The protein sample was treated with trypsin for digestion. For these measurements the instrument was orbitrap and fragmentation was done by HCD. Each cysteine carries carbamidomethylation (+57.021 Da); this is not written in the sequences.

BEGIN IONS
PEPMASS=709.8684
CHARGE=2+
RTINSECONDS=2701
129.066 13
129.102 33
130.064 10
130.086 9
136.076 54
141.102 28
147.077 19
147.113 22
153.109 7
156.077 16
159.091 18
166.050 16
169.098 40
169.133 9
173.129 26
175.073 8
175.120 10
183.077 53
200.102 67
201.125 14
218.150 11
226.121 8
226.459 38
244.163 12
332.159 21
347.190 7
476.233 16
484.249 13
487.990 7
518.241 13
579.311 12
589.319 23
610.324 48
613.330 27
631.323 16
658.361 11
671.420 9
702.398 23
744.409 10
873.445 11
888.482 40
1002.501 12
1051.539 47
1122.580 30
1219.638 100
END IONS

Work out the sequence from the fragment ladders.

Neutral mass 1417.722 Da (precursor m/z 709.8684, 2+).

In the y series, reading runs from the C-terminus and begins at water plus a proton (19.018):
y1 147.113: +128.095 = K
y2 218.150: +71.037 = A
y3 347.190: +129.040 = E
y4 476.233: +129.043 = E
y5 589.319: +113.086 = L/I
y6 702.398: +113.079 = L/I
y7 888.482: +186.084 = W
y8 1051.539: +163.057 = Y
y9 1122.580: +71.041 = A
y10 1219.638: +97.058 = P
Step from the final y ion to the whole peptide (MH+): 199.09 = a gap (could be A + Q, in either order)

Sequence with mass gaps: <gap 199.09>PAYWLLEEAK. L stands for leucine or isoleucine, which have the same mass.

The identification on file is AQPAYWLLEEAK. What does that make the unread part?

199.09 Da is AQ, whose residues add up to 199.096.
Calculated mass 1417.724 Da; observed 1417.722 Da.

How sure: high
Peaks accounted for:
129.102,y1-18
130.086,y1-17
136.076,Imm-Y
141.102,internal-PA-28
147.113,y1
159.091,Imm-W
169.098,internal-PA
183.077,b2-17
200.102,b2
201.125,y2-17
218.150,y2
332.159,internal-PAY
347.190,y3
476.233,y4
518.241,internal-PAYW
589.319,y5
610.324,y10^2
631.323,internal-PAYWL
702.398,y6
744.409,internal-PAYWLL
888.482,y7
1051.539,y8
1122.580,y9
1219.638,y10